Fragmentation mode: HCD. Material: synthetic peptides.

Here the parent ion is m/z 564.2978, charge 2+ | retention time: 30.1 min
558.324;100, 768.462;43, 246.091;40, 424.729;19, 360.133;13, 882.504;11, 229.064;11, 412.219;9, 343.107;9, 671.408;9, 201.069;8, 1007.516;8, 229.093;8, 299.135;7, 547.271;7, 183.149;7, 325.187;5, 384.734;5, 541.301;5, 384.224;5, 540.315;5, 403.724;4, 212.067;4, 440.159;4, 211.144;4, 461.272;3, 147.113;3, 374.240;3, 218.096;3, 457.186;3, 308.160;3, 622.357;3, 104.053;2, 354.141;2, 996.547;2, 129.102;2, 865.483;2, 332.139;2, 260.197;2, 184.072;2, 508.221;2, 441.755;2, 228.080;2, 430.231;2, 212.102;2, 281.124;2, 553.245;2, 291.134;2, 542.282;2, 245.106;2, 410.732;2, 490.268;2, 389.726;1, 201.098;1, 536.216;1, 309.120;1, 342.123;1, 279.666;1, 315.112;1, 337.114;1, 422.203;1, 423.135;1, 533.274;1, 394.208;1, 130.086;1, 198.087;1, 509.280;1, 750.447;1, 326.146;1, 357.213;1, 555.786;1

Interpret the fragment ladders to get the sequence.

The neutral mass calculated from the precursor m/z 564.2978 and charge 2+ is 1126.581 Da.

Take water plus a proton (19.018) as the start and read the y series from the C-terminus:
y1 147.113: +128.095 = K
y2 260.197: +113.084 = L/I
y3 374.240: +114.043 = N
y4 461.272: +87.032 = S
y5 558.324: +97.052 = P
y6 671.408: +113.084 = L/I
y7 768.462: +97.054 = P
y8 882.504: +114.042 = N
y9 996.547: +114.043 = N
MH+ minus the last y ion: 131.04 = M

The b ions, taken from the N-terminus, build up from a proton (1.007):
b2 246.091: +245.084 = a gap consistent with M + N
b3 360.133: +114.042 = N
b4 457.186: +97.053 = P

The matched sequence, MNNPIPSNLK, has a theoretical mass of 1126.580 Da. Caveat: nothing in these steps tells L from I.

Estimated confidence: 99%
Labelled peaks: 104.05 -> imm. M | 129.10 -> y(1)-H2O | 130.09 -> y(1)-NH3 | 147.11 -> y(1) | 183.15 -> PI-CO internal | 201.10 -> NN-CO internal | 211.14 -> PI internal | 212.10 -> NP internal | 218.10 -> a(2) | 228.08 -> b(2)-H2O | 229.06 -> b(2)-NH3 | 229.09 -> NN internal | 246.09 -> b(2) | 260.20 -> y(2) | 279.67 -> y(5) 2+ | 281.12 -> PSN-H2O internal | 299.14 -> PSN internal | 325.19 -> NPI internal | 326.15 -> NNP internal | 332.14 -> a(3) | 342.12 -> b(3)-H2O | 343.11 -> b(3)-NH3 | 357.21 -> y(3)-NH3 | 360.13 -> b(3) | 374.24 -> y(3) | 384.73 -> y(7) 2+ | 412.22 -> IPSN internal | 440.16 -> b(4)-NH3 | 441.76 -> y(8) 2+ | 457.19 -> b(4) | 461.27 -> y(4) | 490.27 -> y(9)-NH3 2+ | 540.32 -> y(5)-H2O | 541.30 -> y(5)-NH3 | 553.25 -> b(5)-NH3 | 555.79 -> precursor-NH3 2+ | 558.32 -> y(5) | 622.36 -> PIPSNL internal | 671.41 -> y(6) | 750.45 -> y(7)-H2O | 768.46 -> y(7) | 865.48 -> y(8)-NH3 | 882.50 -> y(8) | 996.55 -> y(9)